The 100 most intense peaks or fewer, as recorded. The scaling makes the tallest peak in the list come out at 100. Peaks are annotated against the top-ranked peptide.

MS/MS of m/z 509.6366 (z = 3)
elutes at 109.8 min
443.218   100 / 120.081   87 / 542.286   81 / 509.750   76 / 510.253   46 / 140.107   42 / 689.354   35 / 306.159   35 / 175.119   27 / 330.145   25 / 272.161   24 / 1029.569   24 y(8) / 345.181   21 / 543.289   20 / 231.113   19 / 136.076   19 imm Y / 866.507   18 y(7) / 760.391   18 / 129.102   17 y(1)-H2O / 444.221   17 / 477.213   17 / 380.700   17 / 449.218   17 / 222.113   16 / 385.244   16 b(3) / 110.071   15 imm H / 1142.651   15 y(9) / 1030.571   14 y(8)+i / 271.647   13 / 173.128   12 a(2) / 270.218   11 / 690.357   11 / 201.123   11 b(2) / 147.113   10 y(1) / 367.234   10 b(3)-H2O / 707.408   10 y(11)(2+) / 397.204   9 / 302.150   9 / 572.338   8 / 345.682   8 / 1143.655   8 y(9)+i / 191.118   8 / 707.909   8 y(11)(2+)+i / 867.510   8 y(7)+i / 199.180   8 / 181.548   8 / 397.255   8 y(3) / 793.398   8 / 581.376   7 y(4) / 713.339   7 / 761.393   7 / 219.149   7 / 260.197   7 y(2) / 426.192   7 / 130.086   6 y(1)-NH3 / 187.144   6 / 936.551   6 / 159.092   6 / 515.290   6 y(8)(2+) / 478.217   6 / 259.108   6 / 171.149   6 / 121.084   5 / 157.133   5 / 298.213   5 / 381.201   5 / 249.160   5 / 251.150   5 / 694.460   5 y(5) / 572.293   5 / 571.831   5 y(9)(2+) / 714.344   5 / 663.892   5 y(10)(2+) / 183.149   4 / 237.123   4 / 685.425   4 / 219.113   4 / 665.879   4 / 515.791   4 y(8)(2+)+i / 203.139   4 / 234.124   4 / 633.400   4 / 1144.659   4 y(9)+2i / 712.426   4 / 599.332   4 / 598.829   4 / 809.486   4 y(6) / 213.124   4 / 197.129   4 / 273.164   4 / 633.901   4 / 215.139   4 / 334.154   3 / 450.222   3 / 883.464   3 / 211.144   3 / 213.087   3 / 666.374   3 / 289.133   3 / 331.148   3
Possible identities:
1. ISK(prop)LYGDLK(prop)HLK (strong)
Mass error: +0.8 ppm | Cleavages seen: 11 of 11 | Source protein: Succinate dehydrogenase [ubiquinone] flavoprotein subunit, mitochondrial (SDHA, P31040) | Position in protein: 539-550 | Observed mass: 1525.888 Da | Stretches of unproven order: none

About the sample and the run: Organisms in this study: Escherichia coli and Homo sapiens. Live, formaldehyde-fixed or fixed+permeabilized A549 cells labeled with 1 mM NHS ester for 30 min, Tris-quenched, formaldehyde reversed by boiling, SP3 cleanup, trypsin digest, C18 ZipTip; nanoLC C18 50 cm, Orbitrap Eclipse DDA stepped HCD. Experimental condition: strain: A549; material: cells; treatment: 4% formaldehyde fixation; dose: 1 mM labeling reagent; time: 30 min labeling; medium: Ham's F-12K with 10% FBS. enzyme=trypsin. Fragment spectra were generated by HCD and measured on Orbitrap Eclipse.